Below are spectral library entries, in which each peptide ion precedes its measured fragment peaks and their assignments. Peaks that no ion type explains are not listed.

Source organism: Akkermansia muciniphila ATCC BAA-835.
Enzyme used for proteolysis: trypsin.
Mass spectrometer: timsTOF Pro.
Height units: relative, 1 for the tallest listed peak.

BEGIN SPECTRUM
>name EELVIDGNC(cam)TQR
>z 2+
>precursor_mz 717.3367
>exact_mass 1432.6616
#Ion m/z;RelativeIntensity;label
231.100;0.04;a2
241.083;0.07;b2-H2O
259.091;0.34;b2
303.175;0.03;y2
354.166;0.21;b3-H2O
372.175;0.50;b3
404.224;0.05;y3
443.247;0.09;a4
453.233;0.18;b4-H2O
471.243;0.33;b4
531.750;0.10;y9^2
556.334;0.10;a5
564.253;0.09;y4
566.316;0.09;b5-H2O
584.325;0.17;b5
678.291;0.17;y5
699.354;0.03;b6
735.317;0.56;y6
833.312;0.03;y7-NH3
850.345;1.00;y7
963.428;0.96;y8
1062.499;0.23;y9
1175.580;0.17;y10
1433.668;0.46;prec
END SPECTRUM
Conf.: 0.99

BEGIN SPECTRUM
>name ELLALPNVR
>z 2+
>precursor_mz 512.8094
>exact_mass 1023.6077
#Ion m/z;RelativeIntensity;label
215.141;0.09;a2
243.132;0.09;b2
338.205;0.21;b3-H2O
388.228;0.03;y3
409.243;0.10;b4-H2O
427.253;0.13;b4
468.253;0.07;y4-NH3
485.282;0.98;y4
581.337;0.02;y5-NH3
598.364;0.37;y5
669.402;1.00;y6
734.413;0.03;b7-NH3
782.486;0.59;y7
END SPECTRUM
Conf.: 0.99

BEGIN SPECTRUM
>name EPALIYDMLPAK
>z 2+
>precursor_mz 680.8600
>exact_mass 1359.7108
#Ion m/z;RelativeIntensity;label
199.109;0.06;a2
298.213;0.08;internal-ALI
315.203;0.31;y3
393.212;0.32;b4-H2O
428.280;0.11;y4
506.293;0.24;b5-H2O
559.326;0.07;y5
616.339;0.11;y11^2
616.843;0.11;y11^2 iso1
669.355;0.09;b6-H2O
674.348;0.18;y6
784.383;0.11;b7-H2O
837.413;1.00;y7
950.484;0.28;y8
1134.616;0.11;y10
1360.716;0.32;prec
END SPECTRUM
Conf.: 0.99

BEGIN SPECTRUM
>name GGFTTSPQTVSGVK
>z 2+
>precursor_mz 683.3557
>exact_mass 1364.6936
#Ion m/z;RelativeIntensity;label
249.124;0.02;internal-FT
262.119;0.06;b3
335.172;0.03;a4
345.155;0.05;b4-H2O
363.166;0.12;b4
390.234;0.10;y4
436.217;0.03;a5
446.201;0.12;b5-H2O
464.212;0.04;b5
489.300;0.05;y5
523.249;0.03;a6
533.233;0.14;b6-H2O
551.244;0.07;b6
590.350;0.08;y6
718.408;0.04;y7
815.459;1.00;y8
884.482;0.04;y9-H2O
902.492;0.56;y9
1003.539;0.35;y10
1086.574;0.04;y11-H2O
1104.587;0.17;y11
1233.646;0.04;y12-H2O
1251.656;0.04;y12
1365.697;0.08;prec
END SPECTRUM
Conf.: 0.99

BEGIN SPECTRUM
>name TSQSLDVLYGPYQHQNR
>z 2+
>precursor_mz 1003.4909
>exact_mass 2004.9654
#Ion m/z;RelativeIntensity;label
404.177;0.01;b4
499.251;0.02;b5-H2O
517.260;0.01;b5
554.282;0.03;y4
614.272;0.01;b6-H2O
632.283;0.03;b6
682.339;0.02;y5
731.357;0.02;b7
826.421;0.03;b8-H2O
844.439;0.02;b8
909.449;0.02;y15^2
989.493;0.01;b9-H2O
994.979;0.02;prec-NH3^2
995.478;0.03;prec-NH3^2 iso1
999.468;0.05;y8
1162.539;0.05;y9
1275.623;0.02;y10
2005.969;1.00;prec
END SPECTRUM
Conf.: 0.99

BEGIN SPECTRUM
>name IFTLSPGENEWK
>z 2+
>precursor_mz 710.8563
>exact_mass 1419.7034
#Ion m/z;RelativeIntensity;label
233.166;0.11;a2
261.161;0.28;b2
344.197;0.29;b3-H2O
362.206;0.33;b3
457.278;0.20;b4-H2O
544.315;0.09;b5-H2O
562.323;0.13;b5
571.779;0.05;y10-H2O^2
576.275;0.06;y4
645.308;0.10;y11-H2O^2
654.310;0.09;y11^2
762.338;0.10;y6
842.374;0.04;y7-NH3
859.389;1.00;y7
928.410;0.06;y8-H2O
946.422;0.67;y8
1059.510;0.14;y9
1160.553;0.35;y10
END SPECTRUM
Conf.: 0.99